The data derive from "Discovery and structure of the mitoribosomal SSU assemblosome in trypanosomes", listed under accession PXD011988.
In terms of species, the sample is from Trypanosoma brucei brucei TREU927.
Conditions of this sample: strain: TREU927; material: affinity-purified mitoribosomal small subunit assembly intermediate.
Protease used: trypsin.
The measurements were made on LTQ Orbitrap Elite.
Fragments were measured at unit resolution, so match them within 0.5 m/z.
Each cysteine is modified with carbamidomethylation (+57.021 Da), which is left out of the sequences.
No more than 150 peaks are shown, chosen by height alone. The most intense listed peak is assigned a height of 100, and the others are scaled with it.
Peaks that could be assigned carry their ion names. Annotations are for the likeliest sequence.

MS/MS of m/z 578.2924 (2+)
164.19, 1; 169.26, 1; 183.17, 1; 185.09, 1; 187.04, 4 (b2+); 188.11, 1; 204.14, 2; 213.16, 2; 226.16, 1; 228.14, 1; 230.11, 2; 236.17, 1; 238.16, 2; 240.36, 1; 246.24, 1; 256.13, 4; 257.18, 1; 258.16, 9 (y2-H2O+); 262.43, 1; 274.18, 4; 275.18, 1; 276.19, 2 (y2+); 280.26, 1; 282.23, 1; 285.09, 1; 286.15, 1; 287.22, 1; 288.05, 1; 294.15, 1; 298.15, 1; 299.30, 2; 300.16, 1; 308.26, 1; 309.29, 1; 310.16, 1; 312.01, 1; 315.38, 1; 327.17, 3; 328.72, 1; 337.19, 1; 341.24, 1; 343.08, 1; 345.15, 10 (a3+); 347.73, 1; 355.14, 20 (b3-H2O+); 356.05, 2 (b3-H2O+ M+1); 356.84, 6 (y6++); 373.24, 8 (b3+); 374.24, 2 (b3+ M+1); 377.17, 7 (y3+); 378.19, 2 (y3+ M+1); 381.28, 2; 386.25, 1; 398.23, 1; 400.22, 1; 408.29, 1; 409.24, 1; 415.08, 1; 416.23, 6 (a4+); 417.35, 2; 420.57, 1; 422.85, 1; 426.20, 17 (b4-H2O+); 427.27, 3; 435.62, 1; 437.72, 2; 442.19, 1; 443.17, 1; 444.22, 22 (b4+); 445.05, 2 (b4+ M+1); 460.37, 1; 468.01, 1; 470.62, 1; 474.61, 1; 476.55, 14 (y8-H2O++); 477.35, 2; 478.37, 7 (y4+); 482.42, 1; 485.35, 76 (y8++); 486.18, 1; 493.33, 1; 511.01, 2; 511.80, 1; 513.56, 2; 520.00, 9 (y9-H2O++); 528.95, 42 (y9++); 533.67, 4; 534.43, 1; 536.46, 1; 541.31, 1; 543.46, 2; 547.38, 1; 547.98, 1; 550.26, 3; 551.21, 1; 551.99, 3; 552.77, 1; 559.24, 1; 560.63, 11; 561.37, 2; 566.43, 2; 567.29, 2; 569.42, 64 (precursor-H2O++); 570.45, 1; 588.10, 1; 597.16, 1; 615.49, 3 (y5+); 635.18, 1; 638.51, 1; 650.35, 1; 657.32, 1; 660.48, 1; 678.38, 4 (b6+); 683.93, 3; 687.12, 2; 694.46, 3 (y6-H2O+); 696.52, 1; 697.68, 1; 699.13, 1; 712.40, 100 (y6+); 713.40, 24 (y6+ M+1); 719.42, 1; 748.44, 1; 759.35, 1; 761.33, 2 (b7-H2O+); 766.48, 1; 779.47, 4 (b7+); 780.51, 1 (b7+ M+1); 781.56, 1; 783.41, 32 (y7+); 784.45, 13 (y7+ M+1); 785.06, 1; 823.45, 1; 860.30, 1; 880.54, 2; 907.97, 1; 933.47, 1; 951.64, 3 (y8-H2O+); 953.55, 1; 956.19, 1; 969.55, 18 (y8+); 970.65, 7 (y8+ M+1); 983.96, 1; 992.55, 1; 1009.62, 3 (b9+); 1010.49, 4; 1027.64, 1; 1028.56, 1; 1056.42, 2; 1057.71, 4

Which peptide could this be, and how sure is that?
VSWAPHTTEK (confidence 0.99)

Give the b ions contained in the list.
b2, b3, b4, b6, b7 and b9.

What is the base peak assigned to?
At m/z 712.40 the ion is y6+, which denotes the last 6 residues (PHTTEK), charge 1+.

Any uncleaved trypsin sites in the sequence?
No missed sites.

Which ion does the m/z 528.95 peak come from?
m/z 528.95 is assigned as y9++, that is, the last 9 residues (SWAPHTTEK), charge 2+.